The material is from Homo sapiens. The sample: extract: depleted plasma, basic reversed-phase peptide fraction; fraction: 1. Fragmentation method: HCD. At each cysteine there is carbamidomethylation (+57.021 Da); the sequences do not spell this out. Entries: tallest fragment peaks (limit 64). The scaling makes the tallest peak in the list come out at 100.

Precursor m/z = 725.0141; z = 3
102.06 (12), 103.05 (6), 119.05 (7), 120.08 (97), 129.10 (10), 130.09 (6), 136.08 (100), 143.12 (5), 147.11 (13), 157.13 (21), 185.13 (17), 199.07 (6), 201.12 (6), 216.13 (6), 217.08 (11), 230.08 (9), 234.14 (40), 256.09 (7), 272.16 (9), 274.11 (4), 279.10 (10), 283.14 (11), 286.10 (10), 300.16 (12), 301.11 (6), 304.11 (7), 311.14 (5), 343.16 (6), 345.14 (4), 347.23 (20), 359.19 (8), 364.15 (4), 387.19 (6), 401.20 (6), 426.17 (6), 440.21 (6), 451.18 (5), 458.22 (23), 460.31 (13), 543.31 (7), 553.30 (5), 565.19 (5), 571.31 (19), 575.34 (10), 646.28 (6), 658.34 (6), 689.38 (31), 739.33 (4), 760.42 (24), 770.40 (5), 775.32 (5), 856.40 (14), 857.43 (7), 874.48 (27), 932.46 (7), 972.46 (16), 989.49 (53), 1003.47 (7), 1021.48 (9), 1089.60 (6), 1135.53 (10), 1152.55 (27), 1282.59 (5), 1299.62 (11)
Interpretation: LADTGISSEFYDNANDLLSK
Confidence in the match: high, 99%
Modifications: none
Precursor error: -0.8 ppm
Cleavages seen: 16 of 19
Source protein: Complement component C8 alpha chain (C8A, P07357)
Location: 220-239
Precursor neutral mass: 2172.020 Da
Order taken from the database: L1-A2, S8-E9, D12-N13
Assignments:
102.06 12 immonium E
103.05 6 ?
119.05 7 ?
120.08 97 immonium F
129.10 10 y1-H2O
130.09 6 y1-NH3
136.08 100 immonium Y
143.12 5 ?
147.11 13 y1
157.13 21 a2
185.13 17 b2
199.07 6 internal DT-H2O
201.12 6 internal IS
216.13 6 y2-H2O
217.08 11 internal DT
230.08 9 internal DN
234.14 40 y2
256.09 7 internal DTG-H2O
272.16 9 a3
274.11 4 internal DTG
279.10 10 internal YD
283.14 11 internal FY-CO
286.10 10 internal SSE-H2O
300.16 12 b3
301.11 6 internal DNA
304.11 7 internal SSE
311.14 5 internal FY
343.16 6 internal NDL
345.14 4 internal ADTG
347.23 20 y3
359.19 8 internal TGIS
364.15 4 internal SEF
387.19 6 internal DTGI
401.20 6 b4
426.17 6 internal FYD
440.21 6 b5-H2O
451.18 5 internal SSEF
458.22 23 b5
460.31 13 y4
543.31 7 a6
553.30 5 b6-H2O
565.19 5 ?
571.31 19 b6
575.34 10 y5
646.28 6 ?
658.34 6 b7
689.38 31 y6
739.33 4 ?
760.42 24 y7
770.40 5 ?
775.32 5 ?
856.40 14 b9-H2O
857.43 7 y8-NH3
874.48 27 ?
932.46 7 ?
972.46 16 y9-NH3
989.49 53 y9
1003.47 7 b10-H2O
1021.48 9 b10
1089.60 6 ?
1135.53 10 y10-NH3
1152.55 27 y10
1282.59 5 y11-NH3
1299.62 11 y11